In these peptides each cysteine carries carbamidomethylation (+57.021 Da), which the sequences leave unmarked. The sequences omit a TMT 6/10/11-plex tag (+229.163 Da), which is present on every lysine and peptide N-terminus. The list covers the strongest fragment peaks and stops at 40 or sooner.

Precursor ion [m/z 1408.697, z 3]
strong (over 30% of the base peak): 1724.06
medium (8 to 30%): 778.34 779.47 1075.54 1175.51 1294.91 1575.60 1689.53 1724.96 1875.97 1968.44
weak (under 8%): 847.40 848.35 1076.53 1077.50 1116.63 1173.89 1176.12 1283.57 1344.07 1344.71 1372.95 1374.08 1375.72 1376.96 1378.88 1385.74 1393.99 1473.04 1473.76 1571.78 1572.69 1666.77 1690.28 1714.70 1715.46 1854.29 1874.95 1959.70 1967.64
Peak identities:
778.34,y6
1175.51,y17^2
1283.57,y19^2
1575.60,y25^2
1689.53,y27^2
847.40,b6
1075.54,b8
1874.95,b16
1116.63,b17^2
1344.07,b21^2
1473.04,b23^2
1724.06,b27^2
1968.44,b31^2
779.47,y6 M+1
848.35,b6 M+1
1076.53,b8 M+1
1875.97,b16 M+1
First choice: SQETGDLDVGGLQETDKIIEVEEEQ(deam)EDPYLN(deam)DR
Confidence: long shot
Competing matches: SQETGDLDVGGLQETDKIIEVEEEQEDPYLN(deam)DR picked at isotope +1 (long shot); SQETGDLDVGGLQ(deam)ETDKIIEVEEEQEDPYLN(deam)DR (long shot); SQ(deam)ETGDLDVGGLQETDKIIEVEEEQEDPYLN(deam)DR (long shot)
Precursor neutral mass: 4223.069 Da

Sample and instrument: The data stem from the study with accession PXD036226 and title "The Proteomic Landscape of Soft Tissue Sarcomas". Source organism: Homo sapiens. Digestion enzyme: trypsin. MS instrument: Orbitrap Fusion Lumos | fragmentation: CID. Low-resolution MS/MS; allow 0.5 m/z on fragment masses.